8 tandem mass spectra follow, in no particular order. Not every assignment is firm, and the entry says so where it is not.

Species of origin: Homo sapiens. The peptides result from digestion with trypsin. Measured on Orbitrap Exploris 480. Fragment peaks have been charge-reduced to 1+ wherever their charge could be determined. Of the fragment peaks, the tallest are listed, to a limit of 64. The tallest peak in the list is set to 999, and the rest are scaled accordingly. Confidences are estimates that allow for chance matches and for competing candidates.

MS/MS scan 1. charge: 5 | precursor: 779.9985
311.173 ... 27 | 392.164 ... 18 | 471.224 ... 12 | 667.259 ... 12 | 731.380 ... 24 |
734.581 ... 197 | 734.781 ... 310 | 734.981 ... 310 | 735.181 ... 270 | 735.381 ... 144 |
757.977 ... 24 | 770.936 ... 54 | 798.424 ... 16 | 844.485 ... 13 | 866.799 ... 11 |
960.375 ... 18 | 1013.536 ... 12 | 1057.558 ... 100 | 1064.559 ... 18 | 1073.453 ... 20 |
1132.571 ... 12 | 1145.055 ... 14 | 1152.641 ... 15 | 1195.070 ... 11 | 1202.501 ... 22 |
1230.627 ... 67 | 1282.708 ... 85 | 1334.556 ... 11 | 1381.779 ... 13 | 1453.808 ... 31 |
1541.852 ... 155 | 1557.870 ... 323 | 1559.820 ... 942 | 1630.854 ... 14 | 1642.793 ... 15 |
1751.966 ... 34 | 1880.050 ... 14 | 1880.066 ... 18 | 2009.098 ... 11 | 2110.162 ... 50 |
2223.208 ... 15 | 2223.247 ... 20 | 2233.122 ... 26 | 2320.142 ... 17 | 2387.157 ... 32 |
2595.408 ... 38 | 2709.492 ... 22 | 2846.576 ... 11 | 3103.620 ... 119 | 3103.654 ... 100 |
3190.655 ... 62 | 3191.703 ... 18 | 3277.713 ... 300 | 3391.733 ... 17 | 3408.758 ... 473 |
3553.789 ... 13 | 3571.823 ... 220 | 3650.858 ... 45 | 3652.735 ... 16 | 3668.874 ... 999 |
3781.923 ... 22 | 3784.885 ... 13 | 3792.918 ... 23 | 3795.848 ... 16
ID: INPYMSSPC(+57.02)HIEMILTEKEQIVPKPEEEVAQKK 0.99
Calculated mass: 3894.9570 Da
Species: Homo sapiens
Measured neutral mass: 3894.956 Da
Assigned peaks: int(PYM) (392.164) | b(4)-NH3 (471.224) | y(31) 5+ (734.581) | y(31) 5+ isotope (734.781) | y(31) 5+ 2nd isotope (734.981) | y(31) 5+ 3rd isotope (735.181) | y(9) (1057.558) | y(11) (1282.708) | y(12) (1381.779) | y(28)-NH3 2+ (1630.854) | y(15) (1751.966) | y(16) (1880.050) | y(17) (2009.098) | y(18) (2110.162) | y(19) (2223.208) | y(23) (2709.492) | y(24) (2846.576) | y(26) (3103.620) | y(27) (3190.655) | y(28) (3277.713) | y(29)-NH3 (3391.733) | y(29) (3408.758) | y(30)-H2O (3553.789) | y(30) (3571.823) | y(31)-H2O (3650.858) | y(31) (3668.874)

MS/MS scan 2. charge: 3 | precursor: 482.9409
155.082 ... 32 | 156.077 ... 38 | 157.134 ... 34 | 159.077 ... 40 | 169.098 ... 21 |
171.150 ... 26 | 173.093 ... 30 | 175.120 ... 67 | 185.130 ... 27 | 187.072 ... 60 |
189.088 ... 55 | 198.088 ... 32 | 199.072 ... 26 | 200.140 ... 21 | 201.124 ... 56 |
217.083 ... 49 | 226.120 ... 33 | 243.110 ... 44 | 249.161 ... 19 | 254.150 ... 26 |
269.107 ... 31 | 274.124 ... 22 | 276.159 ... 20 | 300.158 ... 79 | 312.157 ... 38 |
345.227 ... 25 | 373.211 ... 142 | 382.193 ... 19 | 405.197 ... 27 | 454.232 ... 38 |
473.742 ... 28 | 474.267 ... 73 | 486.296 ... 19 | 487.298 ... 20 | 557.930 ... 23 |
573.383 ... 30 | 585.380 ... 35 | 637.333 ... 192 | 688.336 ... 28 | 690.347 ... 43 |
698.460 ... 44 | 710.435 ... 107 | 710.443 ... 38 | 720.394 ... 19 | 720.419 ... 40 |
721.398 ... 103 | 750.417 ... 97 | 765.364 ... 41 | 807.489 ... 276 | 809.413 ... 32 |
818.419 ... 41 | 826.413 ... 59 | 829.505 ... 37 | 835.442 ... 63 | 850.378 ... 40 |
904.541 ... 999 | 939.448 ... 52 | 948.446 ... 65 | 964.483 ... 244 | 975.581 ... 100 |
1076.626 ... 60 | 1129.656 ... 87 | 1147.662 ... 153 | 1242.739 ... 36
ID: ADLATAPPHVTVVR 0.99
Calculated mass: 1445.7991 Da
Species: Homo sapiens
Measured neutral mass: 1445.801 Da
Assigned peaks: int(AT-H2O) (155.082) | int(LA-CO) (157.134) | a(2) (159.077) | int(AP) (169.098) | int(AT) (173.093) | y(1) (175.120) | int(LA) (185.130) | b(2) (187.072) | int(VT) (201.124) | b(3) (300.158) | b(5)-H2O (454.232) | y(6) (710.435) | y(7) (807.489) | y(8) (904.541) | y(9) (975.581) | y(10) (1076.626) | y(11)-H2O (1129.656) | y(11) (1147.662) | y(12)-H2O (1242.739)

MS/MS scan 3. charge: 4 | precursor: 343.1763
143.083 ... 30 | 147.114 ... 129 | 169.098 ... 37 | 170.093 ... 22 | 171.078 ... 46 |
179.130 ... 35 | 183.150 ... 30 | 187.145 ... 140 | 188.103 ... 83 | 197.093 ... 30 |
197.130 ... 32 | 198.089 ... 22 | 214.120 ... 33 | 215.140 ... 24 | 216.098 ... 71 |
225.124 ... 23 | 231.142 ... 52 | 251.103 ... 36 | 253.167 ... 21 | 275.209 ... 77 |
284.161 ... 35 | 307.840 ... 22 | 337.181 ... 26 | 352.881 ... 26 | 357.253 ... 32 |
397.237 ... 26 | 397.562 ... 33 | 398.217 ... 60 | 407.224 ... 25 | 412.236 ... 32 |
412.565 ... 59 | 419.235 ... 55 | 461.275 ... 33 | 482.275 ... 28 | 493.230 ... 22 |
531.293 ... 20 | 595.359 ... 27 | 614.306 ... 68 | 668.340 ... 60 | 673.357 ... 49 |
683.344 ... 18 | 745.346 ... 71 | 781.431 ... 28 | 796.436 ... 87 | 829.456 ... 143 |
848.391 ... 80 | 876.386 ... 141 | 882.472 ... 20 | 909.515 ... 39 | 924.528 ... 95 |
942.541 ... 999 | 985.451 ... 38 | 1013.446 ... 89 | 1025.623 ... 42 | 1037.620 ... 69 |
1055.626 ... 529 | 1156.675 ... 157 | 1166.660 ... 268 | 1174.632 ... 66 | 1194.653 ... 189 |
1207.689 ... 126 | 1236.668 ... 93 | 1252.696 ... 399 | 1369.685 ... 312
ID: RRGEDMMHPLK 0.90
Calculated mass: 1368.6755 Da
Species: Homo sapiens
Measured neutral mass: 1368.676 Da
Assigned peaks: y(1) (147.114) | y(3) 2+ (179.130) | y(3) (357.253) | b(5) (614.306) | b(6) (745.346) | a(7) (848.391) | b(7) (876.386) | a(8) (985.451) | b(8) (1013.446) | precursor (1369.685)

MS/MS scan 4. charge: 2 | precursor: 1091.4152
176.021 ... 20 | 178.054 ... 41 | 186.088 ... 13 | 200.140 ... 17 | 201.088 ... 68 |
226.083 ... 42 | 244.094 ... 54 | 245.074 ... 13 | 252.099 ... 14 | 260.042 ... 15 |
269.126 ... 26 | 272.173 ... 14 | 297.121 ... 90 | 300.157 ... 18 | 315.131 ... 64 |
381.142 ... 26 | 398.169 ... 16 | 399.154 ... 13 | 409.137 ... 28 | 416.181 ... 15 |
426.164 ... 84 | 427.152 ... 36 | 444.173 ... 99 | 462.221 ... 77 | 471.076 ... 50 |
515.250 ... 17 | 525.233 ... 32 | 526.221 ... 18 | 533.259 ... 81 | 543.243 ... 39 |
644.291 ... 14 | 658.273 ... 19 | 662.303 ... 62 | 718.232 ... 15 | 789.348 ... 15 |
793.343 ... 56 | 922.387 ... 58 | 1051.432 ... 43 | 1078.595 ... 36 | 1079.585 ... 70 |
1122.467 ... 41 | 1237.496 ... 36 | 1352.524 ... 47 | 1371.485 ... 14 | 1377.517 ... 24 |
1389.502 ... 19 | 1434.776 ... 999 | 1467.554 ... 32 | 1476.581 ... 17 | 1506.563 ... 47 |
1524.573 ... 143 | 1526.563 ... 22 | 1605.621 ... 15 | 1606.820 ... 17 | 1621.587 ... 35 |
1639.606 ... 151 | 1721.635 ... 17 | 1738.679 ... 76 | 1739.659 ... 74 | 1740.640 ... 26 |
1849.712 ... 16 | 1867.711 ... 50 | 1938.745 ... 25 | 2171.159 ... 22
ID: ENAEVDGDDDAEEMEAKAED 0.99
Calculated mass: 2180.8175 Da
Species: Homo sapiens
Measured neutral mass: 2180.816 Da
Assigned peaks: int(NA) (186.088) | int(AK) (200.140) | int(AE) (201.088) | b(2)-H2O (226.083) | b(2) (244.094) | b(3)-H2O (297.121) | int(AEV) (300.157) | b(3) (315.131) | a(4) (416.181) | b(4)-H2O (426.164) | b(4)-NH3 (427.152) | b(4) (444.173) | y(4) (462.221) | y(5)-H2O (515.250) | b(5)-H2O (525.233) | b(5)-NH3 (526.221) | y(5) (533.259) | b(5) (543.243) | y(6)-H2O (644.291) | b(6) (658.273) | y(6) (662.303) | y(7) (793.343) | y(8) (922.387) | y(9) (1051.432) | y(10) (1122.467) | y(11) (1237.496) | y(12) (1352.524) | b(13)-H2O (1371.485) | b(13) (1389.502) | y(13) (1467.554) | y(14)-H2O (1506.563) | y(14) (1524.573) | y(15)-H2O (1621.587) | y(15) (1639.606) | y(16)-NH3 (1721.635) | y(16) (1738.679) | y(17)-H2O (1849.712) | y(17) (1867.711) | y(18) (1938.745)

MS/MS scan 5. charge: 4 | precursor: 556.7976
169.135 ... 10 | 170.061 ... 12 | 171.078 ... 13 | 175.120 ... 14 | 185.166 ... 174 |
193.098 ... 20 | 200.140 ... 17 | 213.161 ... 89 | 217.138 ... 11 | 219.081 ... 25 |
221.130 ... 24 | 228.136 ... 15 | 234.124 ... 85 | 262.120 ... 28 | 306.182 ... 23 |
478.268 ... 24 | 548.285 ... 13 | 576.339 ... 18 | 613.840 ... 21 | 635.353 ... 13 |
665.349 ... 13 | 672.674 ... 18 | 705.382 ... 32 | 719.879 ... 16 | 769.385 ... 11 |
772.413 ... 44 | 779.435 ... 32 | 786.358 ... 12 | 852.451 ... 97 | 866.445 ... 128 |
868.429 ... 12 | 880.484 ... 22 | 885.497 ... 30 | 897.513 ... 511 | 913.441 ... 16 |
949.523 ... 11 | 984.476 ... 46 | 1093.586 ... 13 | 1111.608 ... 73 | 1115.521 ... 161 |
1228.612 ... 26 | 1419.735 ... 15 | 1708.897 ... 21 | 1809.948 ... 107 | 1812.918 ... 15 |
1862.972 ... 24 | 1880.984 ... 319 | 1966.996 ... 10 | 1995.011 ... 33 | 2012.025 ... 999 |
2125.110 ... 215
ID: VLMATNRPDTLDPALMRPGR 0.90
Calculated mass: 2223.1616 Da
Species: Homo sapiens
Measured neutral mass: 2223.161 Da
Assigned peaks: y(1) (175.120) | a(2) (185.166) | b(2) (213.161) | y(11) 2+ (613.840) | y(13) 2+ (719.879) | y(8)-NH3 (880.484) | y(8) (897.513) | y(15) (1708.897) | y(16) (1809.948) | y(17)-H2O (1862.972) | y(17) (1880.984) | y(18)-NH3 (1995.011) | y(18) (2012.025) | y(19) (2125.110)

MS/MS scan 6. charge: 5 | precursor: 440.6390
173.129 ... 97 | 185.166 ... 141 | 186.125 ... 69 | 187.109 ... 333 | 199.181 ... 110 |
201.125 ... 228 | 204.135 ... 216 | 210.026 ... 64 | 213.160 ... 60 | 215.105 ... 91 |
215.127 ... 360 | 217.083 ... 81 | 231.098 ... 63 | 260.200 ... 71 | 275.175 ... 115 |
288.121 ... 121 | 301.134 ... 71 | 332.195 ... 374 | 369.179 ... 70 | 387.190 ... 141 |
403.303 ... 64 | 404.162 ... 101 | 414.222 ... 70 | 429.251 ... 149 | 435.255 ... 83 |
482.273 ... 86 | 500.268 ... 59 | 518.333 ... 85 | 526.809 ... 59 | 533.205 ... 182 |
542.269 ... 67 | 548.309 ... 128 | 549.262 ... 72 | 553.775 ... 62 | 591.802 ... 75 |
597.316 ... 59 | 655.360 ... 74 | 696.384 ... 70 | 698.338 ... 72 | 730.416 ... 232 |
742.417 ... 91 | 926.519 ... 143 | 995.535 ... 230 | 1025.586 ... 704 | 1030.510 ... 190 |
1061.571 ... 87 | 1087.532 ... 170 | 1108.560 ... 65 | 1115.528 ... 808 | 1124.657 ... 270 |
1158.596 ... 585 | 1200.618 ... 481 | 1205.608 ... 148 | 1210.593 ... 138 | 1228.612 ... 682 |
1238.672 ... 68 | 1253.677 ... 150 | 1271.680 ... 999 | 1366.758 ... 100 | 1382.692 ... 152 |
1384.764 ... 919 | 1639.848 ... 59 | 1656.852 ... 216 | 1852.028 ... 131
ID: VTEGLTDVILYHQPDDKKK 0.99
Calculated mass: 2198.1583 Da
Species: Homo sapiens
Measured neutral mass: 2198.159 Da
Assigned peaks: a(2) (173.129) | b(2) (201.125) | int(TEG) (288.121) | b(4)-H2O (369.179) | b(4) (387.190) | y(3) (403.303) | b(5) (500.268) | y(4) (518.333) | b(7)-H2O (698.338) | y(6) (730.416) | y(12) 2+ (742.417) | y(16)-H2O 2+ (926.519) | y(8) (995.535) | y(9) (1158.596) | y(10)-H2O (1253.677) | y(10) (1271.680) | y(11)-H2O (1366.758) | y(11) (1384.764) | y(16)-H2O (1852.028)

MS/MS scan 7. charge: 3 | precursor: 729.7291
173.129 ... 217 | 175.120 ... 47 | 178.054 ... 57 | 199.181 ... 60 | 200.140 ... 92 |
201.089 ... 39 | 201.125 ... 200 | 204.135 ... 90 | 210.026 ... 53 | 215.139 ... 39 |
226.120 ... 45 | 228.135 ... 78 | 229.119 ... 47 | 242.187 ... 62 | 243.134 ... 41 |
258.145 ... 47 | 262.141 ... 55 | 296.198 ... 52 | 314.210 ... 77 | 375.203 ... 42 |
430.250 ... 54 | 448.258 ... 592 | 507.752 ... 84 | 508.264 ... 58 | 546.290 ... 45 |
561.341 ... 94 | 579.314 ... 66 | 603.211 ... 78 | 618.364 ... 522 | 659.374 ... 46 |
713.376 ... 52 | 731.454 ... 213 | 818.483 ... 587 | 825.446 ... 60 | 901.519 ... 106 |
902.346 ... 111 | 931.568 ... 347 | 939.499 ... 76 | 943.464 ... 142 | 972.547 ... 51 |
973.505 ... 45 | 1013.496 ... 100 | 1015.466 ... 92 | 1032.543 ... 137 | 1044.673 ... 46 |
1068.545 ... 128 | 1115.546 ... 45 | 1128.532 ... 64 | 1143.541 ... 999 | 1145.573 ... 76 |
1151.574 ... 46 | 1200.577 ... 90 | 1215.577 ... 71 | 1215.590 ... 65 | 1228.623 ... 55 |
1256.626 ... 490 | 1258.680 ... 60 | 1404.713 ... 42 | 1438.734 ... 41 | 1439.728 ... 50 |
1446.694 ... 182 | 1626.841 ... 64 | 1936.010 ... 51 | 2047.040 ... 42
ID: KIPC(+57.02)DVTEAEIISLGLPFGK 0.99
Calculated mass: 2186.1657 Da
Species: Homo sapiens
Measured neutral mass: 2186.165 Da
Assigned peaks: int(VT-CO) (173.129) | int(EA) (201.089) | int(VT) (201.125) | y(2) (204.135) | int(EI-CO) (215.139) | b(2) (242.187) | int(EI) (243.134) | int(SLG) (258.145) | int(IIS-H2O) (296.198) | int(IIS) (314.210) | y(4)-H2O (430.250) | y(4) (448.258) | b(9) 2+ (507.752) | y(5) (561.341) | y(6) (618.364) | b(6) (713.376) | y(7) (731.454) | y(8) (818.483) | y(9) (931.568) | b(8) (943.464) | y(18) 2+ (973.505) | a(10) (1115.546) | b(10) (1143.541) | a(11) (1228.623) | b(11) (1256.626) | b(13)-H2O (1438.734) | b(13)-NH3 (1439.728) | b(15) (1626.841)

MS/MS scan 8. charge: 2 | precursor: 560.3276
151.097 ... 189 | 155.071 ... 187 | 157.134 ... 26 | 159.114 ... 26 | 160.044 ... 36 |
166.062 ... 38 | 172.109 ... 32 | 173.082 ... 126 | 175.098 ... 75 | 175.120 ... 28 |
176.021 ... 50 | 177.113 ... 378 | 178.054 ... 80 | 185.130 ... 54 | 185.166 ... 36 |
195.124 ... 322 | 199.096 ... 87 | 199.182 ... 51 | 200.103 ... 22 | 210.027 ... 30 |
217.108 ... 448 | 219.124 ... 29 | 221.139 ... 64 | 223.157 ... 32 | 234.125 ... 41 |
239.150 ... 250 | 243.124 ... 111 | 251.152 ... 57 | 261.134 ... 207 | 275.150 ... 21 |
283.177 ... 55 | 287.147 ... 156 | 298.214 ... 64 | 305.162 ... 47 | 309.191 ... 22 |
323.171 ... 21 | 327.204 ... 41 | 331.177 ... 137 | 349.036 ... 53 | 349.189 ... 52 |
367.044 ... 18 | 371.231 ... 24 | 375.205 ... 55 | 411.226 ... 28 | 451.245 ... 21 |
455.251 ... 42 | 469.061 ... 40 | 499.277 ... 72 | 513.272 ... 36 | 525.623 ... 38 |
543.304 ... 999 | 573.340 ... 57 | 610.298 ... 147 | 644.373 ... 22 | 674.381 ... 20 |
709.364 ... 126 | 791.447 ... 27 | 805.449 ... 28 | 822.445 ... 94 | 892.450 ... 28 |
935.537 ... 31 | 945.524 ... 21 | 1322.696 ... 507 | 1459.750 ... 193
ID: ALILVGGYGTR 0.65 / something else 0.35
Measured neutral mass: 1118.641 Da
Assigned peaks: a(2) (157.134) | y(1) (175.120) | b(2) (185.130) | b(3) (298.214) | y(6) (610.298) | y(7) (709.364) | y(8) (822.445) | y(9) (935.537)